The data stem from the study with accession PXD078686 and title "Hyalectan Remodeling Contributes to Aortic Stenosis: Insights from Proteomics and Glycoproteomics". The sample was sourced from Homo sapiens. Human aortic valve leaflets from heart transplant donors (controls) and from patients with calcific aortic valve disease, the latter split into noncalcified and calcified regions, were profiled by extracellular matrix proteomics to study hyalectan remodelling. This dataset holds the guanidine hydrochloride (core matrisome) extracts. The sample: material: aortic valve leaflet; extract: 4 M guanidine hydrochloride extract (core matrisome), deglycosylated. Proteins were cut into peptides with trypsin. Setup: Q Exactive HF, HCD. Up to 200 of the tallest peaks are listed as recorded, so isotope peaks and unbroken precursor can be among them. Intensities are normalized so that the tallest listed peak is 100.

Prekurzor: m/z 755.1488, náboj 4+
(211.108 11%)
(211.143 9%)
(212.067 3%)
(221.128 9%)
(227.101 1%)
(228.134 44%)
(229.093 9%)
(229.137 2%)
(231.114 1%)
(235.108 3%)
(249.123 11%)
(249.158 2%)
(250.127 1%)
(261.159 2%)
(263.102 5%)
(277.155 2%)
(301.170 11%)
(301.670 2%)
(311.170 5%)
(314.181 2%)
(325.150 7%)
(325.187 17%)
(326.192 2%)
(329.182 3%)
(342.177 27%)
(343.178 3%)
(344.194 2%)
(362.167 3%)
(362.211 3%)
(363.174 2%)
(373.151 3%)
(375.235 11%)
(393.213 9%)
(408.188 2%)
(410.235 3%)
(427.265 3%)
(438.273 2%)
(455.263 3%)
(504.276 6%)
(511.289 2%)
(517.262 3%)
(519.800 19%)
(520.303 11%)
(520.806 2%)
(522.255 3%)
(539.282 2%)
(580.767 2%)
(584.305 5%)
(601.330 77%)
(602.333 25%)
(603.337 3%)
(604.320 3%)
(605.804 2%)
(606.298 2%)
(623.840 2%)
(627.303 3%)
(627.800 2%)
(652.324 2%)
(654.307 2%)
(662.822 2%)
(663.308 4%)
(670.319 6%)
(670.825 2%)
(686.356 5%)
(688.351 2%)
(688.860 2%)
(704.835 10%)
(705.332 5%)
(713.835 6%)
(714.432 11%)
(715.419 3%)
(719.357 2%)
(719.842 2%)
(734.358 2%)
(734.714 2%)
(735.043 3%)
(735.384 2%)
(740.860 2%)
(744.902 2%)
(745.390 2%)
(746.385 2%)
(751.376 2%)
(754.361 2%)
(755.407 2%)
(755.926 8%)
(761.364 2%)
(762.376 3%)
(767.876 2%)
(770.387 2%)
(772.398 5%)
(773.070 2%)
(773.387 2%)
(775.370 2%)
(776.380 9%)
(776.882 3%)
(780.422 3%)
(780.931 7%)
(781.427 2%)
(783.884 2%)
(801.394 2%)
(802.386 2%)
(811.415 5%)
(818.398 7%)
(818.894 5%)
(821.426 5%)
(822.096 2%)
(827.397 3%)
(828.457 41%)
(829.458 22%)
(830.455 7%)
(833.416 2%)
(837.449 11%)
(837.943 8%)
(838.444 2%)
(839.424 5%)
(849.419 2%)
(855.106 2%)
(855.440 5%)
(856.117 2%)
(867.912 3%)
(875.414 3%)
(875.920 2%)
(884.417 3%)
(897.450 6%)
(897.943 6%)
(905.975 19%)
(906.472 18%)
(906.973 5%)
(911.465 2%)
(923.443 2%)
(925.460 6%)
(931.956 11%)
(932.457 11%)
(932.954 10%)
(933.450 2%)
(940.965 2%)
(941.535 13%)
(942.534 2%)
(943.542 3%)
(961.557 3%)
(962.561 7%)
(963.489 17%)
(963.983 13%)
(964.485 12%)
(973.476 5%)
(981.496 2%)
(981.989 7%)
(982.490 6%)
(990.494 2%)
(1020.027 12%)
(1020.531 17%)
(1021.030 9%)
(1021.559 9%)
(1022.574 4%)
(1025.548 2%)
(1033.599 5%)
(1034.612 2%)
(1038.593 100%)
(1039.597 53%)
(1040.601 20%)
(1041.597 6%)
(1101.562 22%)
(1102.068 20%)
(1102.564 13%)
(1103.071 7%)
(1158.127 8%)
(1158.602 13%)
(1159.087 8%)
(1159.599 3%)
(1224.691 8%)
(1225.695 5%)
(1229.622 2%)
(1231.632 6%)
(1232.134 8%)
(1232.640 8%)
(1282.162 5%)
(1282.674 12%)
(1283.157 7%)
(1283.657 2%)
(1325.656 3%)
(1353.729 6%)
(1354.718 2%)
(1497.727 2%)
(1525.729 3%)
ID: LNNLTFLYLDHNALESVPLNLPESLR + a sodium ion in place of a proton (+21.982 Da) (site open) - 0.90
Species: Homo sapiens | Precursor neutral mass: 3016.566 Da
Peak annotations: 1038.593: y9, 601.330: y5, 1039.597: y9 isotope, 228.134: b2, 828.457: y7, 342.177: b3, 602.333: y5 isotope, 829.458: y7 isotope, 1101.562: y19 2+, 1102.068: y19 2+ isotope, 1040.601: y9 2nd isotope, 519.800: y9 2+, 905.975: y16 2+, 906.472: y16 2+ isotope, 325.187: internal PLN, 963.489: y17 2+, 1020.531: y18 2+ isotope, 1102.564: y19 2+ 2nd isotope, 963.983: y17 2+ isotope, 941.535: y8, 1282.674: y22 2+ isotope, 964.485: y17 2+ 2nd isotope, 1020.027: y18 2+, 211.108: b2-NH3, 249.123: internal TF, 931.956: b16-H2O 2+, 375.235: y3, 837.449: y15 2+, 301.170: y5 2+, 520.303: y9 2+ isotope, 932.457: b16-H2O 2+ isotope, 932.954: b16-H2O 2+ 2nd isotope, 221.128: internal TF-CO, 211.143: internal PL, 1021.559: y9-NH3, 229.093: internal NN, 1021.030: y18 2+ 2nd isotope, 1232.134: y21 2+ isotope, 1224.691: y11, 1232.640: y21 2+ 2nd isotope, 1103.071: y19 2+ 3rd isotope, 325.150: b3-NH3, 830.455: y7 2nd isotope, 981.989: b17-NH3 2+, 1231.632: y21 2+, 982.490: b17-NH3 2+ isotope, 1041.597: y9 3rd isotope, 897.450: b15 2+, 504.276: y4, 311.170: internal NLT-H2O, 1225.695: y11 isotope, 772.398: y20 3+, 855.440: y22 3+ isotope, 1282.162: y22 2+, 686.356: b6-NH3, 584.305: y5-NH3, 821.426: y21 3+, 906.973: y16 2+ 2nd isotope, 343.178: b3 isotope, 603.337: y5 2nd isotope, 780.422: y14 2+, 735.043: y19 3+ isotope, 455.263: b4, 427.265: a4, 329.182: internal NLT, 604.320: y16 3+, 981.496: b17-H2O 2+, 940.965: b16 2+, 735.384: y19 3+ 2nd isotope, 744.902: y13 2+, 734.714: y19 3+, 438.273: internal PLNL, 326.192: internal PLN isotope, 933.450: b16-H2O 2+ 3rd isotope, 942.534: y8 isotope, 249.158: internal LY-CO, 511.289: y9-NH3 2+, 229.137: b2 isotope, 990.494: b17 2+, 520.806: y9 2+ 2nd isotope, 855.106: y22 3+, 301.670: y5 2+ isotope, 277.155: internal LY, 261.159: internal FL, 539.282: b5-NH3, 314.181: a3, 231.114: internal TF-H2O, 250.127: internal TF isotope, 227.101: internal PE